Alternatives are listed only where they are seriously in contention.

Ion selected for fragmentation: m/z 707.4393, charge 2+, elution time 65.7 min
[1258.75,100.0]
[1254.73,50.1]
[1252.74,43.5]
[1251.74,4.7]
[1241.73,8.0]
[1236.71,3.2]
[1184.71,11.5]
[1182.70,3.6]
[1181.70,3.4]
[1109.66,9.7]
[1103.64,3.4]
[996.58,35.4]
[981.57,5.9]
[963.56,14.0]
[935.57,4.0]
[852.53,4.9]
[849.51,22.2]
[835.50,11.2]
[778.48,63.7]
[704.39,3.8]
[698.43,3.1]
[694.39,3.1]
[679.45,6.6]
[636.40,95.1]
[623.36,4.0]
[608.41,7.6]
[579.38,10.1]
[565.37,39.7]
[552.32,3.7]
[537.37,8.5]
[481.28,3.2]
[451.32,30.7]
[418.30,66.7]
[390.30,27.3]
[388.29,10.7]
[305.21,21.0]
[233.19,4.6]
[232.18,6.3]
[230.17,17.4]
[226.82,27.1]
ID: (+304.21)-LFAAAGQK(+304.21)
Estimated probability: 99%
Next best: none found
PTMs: a TMTpro tag on the N-terminus and a TMTpro tag on K8 | Theoretical neutral mass: 1412.8637 Da | Precursor mass error: +0.3 ppm | Observed mass: 1412.864 Da | Order not shown by the fragments: none
Identified fragments: 451.32 [y_1], 579.38 [y_2], 849.51 [y_6], 996.58 [y_7], 418.30 [b_1], 565.37 [b_2], 636.40 [b_3], 778.48 [b_5], 835.50 [b_6], 963.56 [b_7], 390.30 [a_1], 537.37 [a_2], 608.41 [a_3], 935.57 [a_7], 698.43 [precursor-H2O++], 305.21 [whole tag]

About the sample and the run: Protease used: trypsin. For these measurements the instrument was Orbitrap Fusion Lumos.